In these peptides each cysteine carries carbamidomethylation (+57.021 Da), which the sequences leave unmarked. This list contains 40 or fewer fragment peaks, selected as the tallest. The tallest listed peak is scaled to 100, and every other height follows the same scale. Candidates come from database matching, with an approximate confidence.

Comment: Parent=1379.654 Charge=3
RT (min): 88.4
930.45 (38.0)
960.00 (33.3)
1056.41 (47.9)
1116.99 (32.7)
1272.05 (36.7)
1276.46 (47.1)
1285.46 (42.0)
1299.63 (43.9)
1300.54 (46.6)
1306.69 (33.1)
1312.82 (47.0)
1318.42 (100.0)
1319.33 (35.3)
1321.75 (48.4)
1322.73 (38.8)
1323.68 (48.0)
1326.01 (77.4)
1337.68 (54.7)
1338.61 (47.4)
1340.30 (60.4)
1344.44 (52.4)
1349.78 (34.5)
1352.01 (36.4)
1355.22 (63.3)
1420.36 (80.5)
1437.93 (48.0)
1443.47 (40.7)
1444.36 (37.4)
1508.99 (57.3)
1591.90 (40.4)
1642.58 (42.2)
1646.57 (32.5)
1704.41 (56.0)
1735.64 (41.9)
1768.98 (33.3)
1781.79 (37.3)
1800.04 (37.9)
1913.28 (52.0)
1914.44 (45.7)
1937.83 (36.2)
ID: SPKPEEWTMENNPSYTYYAYYMYANITVLNSLRK, probability 90%
Mods: none | Elemental formula: C189H274N44O57S2 | Theoretical neutral mass: 4135.9336 Da | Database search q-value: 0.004 | Observed mass: 4135.940 Da
Identified fragments:
ion	m/z
y8	930.45
y26(2+)	1591.90
y27(2+)	1642.58
y28(2+)	1735.64
y29(2+)	1800.04
y31(2+)	1913.28
y32(3+)	1318.42
b12	1443.47
b28(2+)	1704.41
b12 iso1	1444.36

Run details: The sample was digested using trypsin. Fragmentation technique: CID. Low-resolution MS/MS; allow 0.5 m/z on fragment masses.